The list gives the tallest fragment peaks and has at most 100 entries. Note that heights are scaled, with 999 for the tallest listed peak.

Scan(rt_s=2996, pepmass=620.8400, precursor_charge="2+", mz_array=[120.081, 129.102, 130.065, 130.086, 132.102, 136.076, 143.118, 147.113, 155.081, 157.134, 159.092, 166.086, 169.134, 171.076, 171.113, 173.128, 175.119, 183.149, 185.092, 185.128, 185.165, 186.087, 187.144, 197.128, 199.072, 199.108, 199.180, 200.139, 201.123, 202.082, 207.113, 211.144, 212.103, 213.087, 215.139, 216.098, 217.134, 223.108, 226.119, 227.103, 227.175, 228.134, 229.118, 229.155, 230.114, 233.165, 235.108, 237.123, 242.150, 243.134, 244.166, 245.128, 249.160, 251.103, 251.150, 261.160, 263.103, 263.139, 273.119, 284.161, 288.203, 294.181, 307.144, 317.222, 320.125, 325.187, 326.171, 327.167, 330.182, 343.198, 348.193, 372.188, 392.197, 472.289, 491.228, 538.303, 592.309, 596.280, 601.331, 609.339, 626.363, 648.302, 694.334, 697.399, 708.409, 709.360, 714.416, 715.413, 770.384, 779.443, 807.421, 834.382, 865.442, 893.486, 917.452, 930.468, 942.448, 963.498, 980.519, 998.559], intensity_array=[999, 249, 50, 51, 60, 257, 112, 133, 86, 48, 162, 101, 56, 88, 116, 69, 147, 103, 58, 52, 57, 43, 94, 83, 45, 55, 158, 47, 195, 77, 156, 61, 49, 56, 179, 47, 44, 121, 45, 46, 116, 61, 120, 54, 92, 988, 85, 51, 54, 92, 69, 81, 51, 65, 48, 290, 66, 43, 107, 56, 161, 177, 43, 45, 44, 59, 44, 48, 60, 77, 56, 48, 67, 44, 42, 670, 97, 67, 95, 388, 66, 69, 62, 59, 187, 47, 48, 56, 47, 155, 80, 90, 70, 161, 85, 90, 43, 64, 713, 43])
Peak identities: 120.081 -> imm. F; 129.102 -> y1-H2O; 130.086 -> y1-NH3; 143.118 -> int(AV-CO); 147.113 -> y1; 171.113 -> int(AV); 173.128 -> int(IS-CO); 186.087 -> int(NA); 201.123 -> int(IS); 202.082 -> int(SN); 217.134 -> int(PF-CO); 233.165 -> a2; 242.150 -> int(AVA); 245.128 -> int(PF); 261.160 -> b2; 273.119 -> int(SNA); 294.181 -> y2; 330.182 -> b3-H2O; 348.193 -> b3; 372.188 -> int(SNAV); 392.197 -> int(PFF); 538.303 -> y4; 592.309 -> y5-NH3; 609.339 -> y5; 708.409 -> y6; 779.443 -> y7; 893.486 -> y8; 930.468 -> b9-NH3; 963.498 -> y9-NH3; 980.519 -> y9
Ranking:
  FISNAVAPFFK | 0.99
Modifications: none | Theoretical neutral mass: 1239.6652 Da | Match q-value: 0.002 | Taxon: Homo sapiens | Neutral mass: 1239.665 Da | Termini: one end was not made by the enzyme | Stretches of unproven order: F1-I2, P8-F9

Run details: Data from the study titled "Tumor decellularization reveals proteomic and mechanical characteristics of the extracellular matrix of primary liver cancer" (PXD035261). The sample was sourced from Homo sapiens. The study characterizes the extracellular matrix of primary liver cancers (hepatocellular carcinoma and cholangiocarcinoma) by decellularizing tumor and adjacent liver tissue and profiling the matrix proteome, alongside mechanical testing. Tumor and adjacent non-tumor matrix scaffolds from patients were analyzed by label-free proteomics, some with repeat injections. The digesting enzyme was trypsin. Instrument: Orbitrap Fusion Lumos, HCD.